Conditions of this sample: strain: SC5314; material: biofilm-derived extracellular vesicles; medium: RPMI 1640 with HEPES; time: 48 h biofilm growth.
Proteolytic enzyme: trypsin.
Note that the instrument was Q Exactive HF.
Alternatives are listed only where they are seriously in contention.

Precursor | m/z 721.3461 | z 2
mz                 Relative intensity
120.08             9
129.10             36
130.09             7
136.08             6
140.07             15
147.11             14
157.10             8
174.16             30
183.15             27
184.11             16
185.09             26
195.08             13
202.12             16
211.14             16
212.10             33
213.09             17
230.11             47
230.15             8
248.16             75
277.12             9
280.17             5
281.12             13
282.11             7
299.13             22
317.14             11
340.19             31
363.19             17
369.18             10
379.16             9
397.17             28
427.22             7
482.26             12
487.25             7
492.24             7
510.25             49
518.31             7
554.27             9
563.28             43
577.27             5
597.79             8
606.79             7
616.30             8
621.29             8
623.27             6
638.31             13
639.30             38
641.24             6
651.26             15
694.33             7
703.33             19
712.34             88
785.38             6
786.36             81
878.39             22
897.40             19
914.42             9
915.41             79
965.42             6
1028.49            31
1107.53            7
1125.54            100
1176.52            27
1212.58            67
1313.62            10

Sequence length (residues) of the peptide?
12 amino acid residues.

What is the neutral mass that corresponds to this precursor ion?
M = (m/z − 1.00728) × 2 = 1440.678 Da.

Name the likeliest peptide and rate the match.
QTSPLEFEFDTK, 99%

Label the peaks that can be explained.
- imm F, 120.08
- y1-H2O, 129.10
- y1-NH3, 130.09
- y1, 147.11
- int(SP-CO), 157.10
- int(PL-CO), 183.15
- int(SP), 185.09
- a2, 202.12
- int(PL), 211.14
- b2-H2O, 212.10
- b2-NH3, 213.09
- b2, 230.11
- y2-H2O, 230.15
- y2, 248.16
- int(EF), 277.12
- b3-H2O, 299.13
- b3, 317.14
- int(PLE), 340.19
- y3, 363.19
- b4-NH3, 397.17
- int(SPLE), 427.22
- int(PLEF), 487.25
- y4-H2O, 492.24
- y4, 510.25
- y9-H2O^2, 554.27
- y9^2, 563.28
- y10-H2O^2, 597.79
- y10^2, 606.79
- int(PLEFE), 616.30
- y5-H2O, 621.29
- b6-H2O, 638.31
- y5, 639.30
- parent-H2O^2, 712.34
- b7-H2O, 785.38
- y6, 786.36
- y7-H2O, 897.40
- b8-H2O, 914.42
- y7, 915.41
- y8, 1028.49
- y9-H2O, 1107.53
- y9, 1125.54
- b10-H2O, 1176.52
- y10, 1212.58
- y11, 1313.62

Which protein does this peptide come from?
Protein OS-9 homolog (YOS9, Q5ACR4), residues 169 to 180.

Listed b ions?
b2 and b3.

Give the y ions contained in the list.
y1, y2, y3, y4, y5, y6, y7, y8, y9, y10 and y11.